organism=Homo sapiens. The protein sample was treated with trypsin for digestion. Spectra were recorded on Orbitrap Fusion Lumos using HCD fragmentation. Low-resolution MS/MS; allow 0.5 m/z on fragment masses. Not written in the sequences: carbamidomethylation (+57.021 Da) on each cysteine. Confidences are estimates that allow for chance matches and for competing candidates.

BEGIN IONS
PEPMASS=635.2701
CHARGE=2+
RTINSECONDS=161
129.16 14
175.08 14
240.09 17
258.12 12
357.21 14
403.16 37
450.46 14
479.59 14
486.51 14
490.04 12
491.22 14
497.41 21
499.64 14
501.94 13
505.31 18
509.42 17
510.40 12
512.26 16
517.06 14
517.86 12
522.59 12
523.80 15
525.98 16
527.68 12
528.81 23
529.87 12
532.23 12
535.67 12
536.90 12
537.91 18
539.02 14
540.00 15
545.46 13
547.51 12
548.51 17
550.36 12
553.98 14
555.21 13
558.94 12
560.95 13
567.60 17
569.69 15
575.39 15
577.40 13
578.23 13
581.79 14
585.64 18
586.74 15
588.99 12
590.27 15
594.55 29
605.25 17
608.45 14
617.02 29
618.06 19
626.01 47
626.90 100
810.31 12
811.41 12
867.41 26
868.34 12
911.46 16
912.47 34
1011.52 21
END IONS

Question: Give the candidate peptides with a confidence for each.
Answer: RMDQCESSTR
How sure: 90%
Close rivals: none in contention

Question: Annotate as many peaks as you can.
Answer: 175.08 -> y(1) +R; 867.41 -> y(7); 403.16 -> b(3) +RMD; 258.12 -> y(2)-H2O; 129.16 -> a(1); 626.01 -> precursor-H2O^2+; 868.34 -> y(7) 13C

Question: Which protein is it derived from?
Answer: Amyloid beta precursor like protein 1 (APLP1, P51693), residues 163 to 172.

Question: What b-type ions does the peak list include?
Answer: b3.

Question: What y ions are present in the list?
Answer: y1 and y7.

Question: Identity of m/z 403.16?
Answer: m/z 403.16 = b(3); the first 3 residues (RMD), charge 1+.